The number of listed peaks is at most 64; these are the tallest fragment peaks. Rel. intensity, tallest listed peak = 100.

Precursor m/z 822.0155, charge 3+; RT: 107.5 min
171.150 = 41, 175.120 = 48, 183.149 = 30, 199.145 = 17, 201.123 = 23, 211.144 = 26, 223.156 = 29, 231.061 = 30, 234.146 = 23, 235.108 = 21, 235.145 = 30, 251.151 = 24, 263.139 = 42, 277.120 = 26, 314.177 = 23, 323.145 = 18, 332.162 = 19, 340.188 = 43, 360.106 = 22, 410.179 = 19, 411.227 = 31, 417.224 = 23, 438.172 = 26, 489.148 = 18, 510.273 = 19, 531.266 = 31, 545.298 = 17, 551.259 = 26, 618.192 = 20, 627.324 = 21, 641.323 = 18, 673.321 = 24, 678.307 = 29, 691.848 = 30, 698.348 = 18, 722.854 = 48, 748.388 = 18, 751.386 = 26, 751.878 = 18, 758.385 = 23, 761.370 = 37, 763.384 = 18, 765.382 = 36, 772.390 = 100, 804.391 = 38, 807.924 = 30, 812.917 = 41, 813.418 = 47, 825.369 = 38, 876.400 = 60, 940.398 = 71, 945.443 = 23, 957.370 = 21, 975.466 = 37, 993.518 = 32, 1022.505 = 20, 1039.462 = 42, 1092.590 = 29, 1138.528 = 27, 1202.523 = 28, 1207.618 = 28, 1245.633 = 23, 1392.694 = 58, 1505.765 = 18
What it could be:
1. N[+0.9840]DEEEPLEASFYVDFM[+15.9949]NNQR, probability 0.95
Formula: C105H150N26O41S; Calculated mass: 2463.0173 Da; Error: +3.0 ppm; Bonds covered: 13 of 19; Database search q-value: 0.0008; Precursor neutral mass: 2463.025 Da
Fragment matches: 175.120 y1; 231.061 b2; 340.188 EPL internal; 360.106 b3; 411.227 PLEA internal; 417.224 y3; 489.148 b4; 531.266 y4; 618.192 b5; 678.307 y5; 761.370 y6-CH4SO; 825.369 y6; 876.400 y7-CH4SO; 940.398 y7; 957.370 b8; 975.466 y8-CH4SO; 1039.462 y8; 1138.528 y9-CH4SO; 1202.523 y9

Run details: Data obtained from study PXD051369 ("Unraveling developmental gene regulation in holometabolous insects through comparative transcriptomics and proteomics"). Sample organism: Bombyx mori. The digesting enzyme was trypsin. How were the spectra acquired? On Orbitrap Exploris 480, using HCD.